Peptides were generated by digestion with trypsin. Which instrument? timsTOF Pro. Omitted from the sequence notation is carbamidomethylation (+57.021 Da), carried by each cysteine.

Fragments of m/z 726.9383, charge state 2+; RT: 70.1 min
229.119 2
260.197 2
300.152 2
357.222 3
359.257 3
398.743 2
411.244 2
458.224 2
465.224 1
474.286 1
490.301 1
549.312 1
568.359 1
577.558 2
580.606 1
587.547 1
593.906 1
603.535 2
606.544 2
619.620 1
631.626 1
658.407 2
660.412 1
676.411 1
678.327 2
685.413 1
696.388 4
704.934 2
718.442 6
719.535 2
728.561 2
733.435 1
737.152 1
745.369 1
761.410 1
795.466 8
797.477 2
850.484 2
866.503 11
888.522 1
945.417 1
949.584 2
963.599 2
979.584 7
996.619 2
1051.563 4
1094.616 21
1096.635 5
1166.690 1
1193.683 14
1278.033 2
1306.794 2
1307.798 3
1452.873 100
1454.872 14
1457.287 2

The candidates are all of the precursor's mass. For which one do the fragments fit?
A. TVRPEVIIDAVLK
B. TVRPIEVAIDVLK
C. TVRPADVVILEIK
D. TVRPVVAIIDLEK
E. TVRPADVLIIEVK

B

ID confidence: confident
Ion assignments:
260.20	y2
300.15	int EVA
357.22	b3
359.26	y3
474.29	y4
490.30	b9^2
658.41	y6
676.41	y12^2
696.39	b6
795.47	b7
866.50	b8
979.58	b9
1094.62	b10
1096.64	y10
1193.68	b11
1452.87	prec